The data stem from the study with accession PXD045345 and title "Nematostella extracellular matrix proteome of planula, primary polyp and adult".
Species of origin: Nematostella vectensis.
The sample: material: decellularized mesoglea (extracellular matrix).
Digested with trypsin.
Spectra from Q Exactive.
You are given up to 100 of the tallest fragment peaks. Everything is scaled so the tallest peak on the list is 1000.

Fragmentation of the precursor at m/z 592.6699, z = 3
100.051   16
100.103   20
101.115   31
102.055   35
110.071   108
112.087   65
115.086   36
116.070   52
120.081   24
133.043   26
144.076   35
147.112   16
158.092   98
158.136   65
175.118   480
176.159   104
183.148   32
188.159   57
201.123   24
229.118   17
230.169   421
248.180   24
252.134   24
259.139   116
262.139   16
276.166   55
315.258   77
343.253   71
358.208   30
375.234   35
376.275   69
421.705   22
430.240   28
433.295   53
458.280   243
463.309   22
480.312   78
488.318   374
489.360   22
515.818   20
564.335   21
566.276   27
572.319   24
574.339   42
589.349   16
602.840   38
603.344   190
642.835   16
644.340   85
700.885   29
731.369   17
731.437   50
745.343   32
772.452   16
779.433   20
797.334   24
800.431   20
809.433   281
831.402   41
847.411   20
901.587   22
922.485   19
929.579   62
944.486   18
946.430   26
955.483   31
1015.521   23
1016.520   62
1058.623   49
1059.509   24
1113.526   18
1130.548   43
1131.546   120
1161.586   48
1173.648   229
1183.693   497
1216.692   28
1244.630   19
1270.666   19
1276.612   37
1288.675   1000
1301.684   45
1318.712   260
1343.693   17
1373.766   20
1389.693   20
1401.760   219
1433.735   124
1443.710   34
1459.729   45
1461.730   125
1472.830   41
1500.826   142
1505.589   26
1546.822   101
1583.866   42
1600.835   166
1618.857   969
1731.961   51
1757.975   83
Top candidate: (tmt)-IDNK(tmt)EDDIVTR (confidence 0.99)
Modifications: a TMT 6/10/11-plex tag on the N-terminus and a TMT 6/10/11-plex tag on K4
Molecular formula: C70[13C]8H132N18[15N]2O26
Monoisotopic mass: 1774.9831 Da
Explained intensity: 52%
Bond coverage: 10 of 10
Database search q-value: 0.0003
Protein match: Dynein regulatory complex subunit 3 (NEMVEDRAFT_v1g244599, A7SDZ3)
Protein positions: 416-426
Taxon: Nematostella vectensis
Fragment ions: E immonium (102.055), R-NH3 immonium (112.087), y1-NH3 (158.092), y1 (175.118), internal-VT (201.123), internal-DI (229.118), whole tag (230.169), y2-NH3 (259.139), y2 (276.166), a1 (315.258), b1 (343.253), y3-NH3 (358.208), y3 (375.234), b2 (458.280), y4 (488.318), b3 (572.319), y8²⁺ (602.840), y5 (603.344), y7 (847.411), a4 (901.587), b4 (929.579), b5 (1058.623), b6 (1173.648), b7-H2O (1270.666), b7 (1288.675), y9-NH3 (1301.684), y9 (1318.712), a8 (1373.766), b8 (1401.760), y10 (1433.735), a9 (1472.830), b9 (1500.826), b10-H2O (1583.866)